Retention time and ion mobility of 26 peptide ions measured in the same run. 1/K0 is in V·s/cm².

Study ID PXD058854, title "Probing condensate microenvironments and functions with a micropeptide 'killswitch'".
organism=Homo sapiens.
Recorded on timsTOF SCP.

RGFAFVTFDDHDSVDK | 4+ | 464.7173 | 36.7 min | 0.774
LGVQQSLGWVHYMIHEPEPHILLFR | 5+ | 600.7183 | 55.3 min | 0.903
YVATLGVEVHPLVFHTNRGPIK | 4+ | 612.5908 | 38.7 min | 0.891
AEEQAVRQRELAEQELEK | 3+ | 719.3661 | 21.1 min | 0.939
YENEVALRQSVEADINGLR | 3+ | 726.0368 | 40.2 min | 0.907
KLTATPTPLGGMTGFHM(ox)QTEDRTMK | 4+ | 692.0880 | 30.7 min | 0.948
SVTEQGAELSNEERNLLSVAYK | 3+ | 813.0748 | 43.1 min | 1.043
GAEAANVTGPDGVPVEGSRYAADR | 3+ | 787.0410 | 26.6 min | 0.944
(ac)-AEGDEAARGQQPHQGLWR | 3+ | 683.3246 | 23.2 min | 0.912
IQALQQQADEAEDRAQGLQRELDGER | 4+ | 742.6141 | 39.9 min | 0.955
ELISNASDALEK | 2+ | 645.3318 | 28.7 min | 0.952
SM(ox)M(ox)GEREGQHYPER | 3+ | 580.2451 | 11.0 min | 0.810
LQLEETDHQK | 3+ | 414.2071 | 15.2 min | 0.700
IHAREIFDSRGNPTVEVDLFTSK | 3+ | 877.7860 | 40.2 min | 1.076
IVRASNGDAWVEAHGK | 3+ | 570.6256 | 18.4 min | 0.882
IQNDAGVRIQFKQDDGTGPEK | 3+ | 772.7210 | 24.7 min | 0.929
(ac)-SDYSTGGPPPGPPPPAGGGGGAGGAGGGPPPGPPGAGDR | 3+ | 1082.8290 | 30.2 min | 1.048
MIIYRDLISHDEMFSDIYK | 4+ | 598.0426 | 47.1 min | 0.827
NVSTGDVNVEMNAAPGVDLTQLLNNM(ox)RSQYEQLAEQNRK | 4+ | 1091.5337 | 51.0 min | 1.203
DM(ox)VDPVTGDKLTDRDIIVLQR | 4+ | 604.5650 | 38.7 min | 0.890
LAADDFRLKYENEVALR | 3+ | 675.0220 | 36.7 min | 0.917
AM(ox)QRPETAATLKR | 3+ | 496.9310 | 12.0 min | 0.788
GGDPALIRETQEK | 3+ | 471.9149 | 18.5 min | 0.794
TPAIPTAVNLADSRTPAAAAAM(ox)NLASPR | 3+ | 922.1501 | 45.4 min | 1.025
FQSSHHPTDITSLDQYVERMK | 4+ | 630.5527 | 36.9 min | 0.925
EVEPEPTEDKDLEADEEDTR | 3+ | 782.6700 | 22.3 min | 0.945